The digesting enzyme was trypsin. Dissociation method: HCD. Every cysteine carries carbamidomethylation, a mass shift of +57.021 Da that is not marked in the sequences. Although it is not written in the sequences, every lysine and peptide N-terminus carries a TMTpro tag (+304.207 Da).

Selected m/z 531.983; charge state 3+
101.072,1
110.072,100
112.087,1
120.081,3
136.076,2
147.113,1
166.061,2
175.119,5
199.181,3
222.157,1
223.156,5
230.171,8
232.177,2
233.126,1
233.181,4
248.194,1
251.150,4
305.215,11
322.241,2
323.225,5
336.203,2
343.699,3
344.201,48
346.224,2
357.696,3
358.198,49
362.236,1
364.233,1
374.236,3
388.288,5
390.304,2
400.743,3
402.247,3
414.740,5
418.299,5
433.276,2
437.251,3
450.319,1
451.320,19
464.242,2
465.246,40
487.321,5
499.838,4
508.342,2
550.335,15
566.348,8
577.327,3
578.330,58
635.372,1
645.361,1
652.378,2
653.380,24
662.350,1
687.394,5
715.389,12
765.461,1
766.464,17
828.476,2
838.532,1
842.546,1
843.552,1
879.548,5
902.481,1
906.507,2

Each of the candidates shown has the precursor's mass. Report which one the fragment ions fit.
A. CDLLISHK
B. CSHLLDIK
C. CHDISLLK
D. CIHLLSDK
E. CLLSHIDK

CIHLLSDK, labeled D. A count of matched b and y ions gives 2 for A, 2 for B, 2 for C, 11 for D and 4 for E.

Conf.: high
Ion assignments: y1 451.32, y2 566.35, y3 653.38, y4 766.46, y5 879.55, b1 465.25, b2 578.33, b3 715.39, b3 2+ 358.20, b4 828.48, b4 2+ 414.74, y3-H2O 635.37, a1 437.25, a2 550.34, a3 687.39, internal IH-CO 223.16, internal IH 251.15, internal IHL 364.23, H immonium 110.07, intact tag 305.22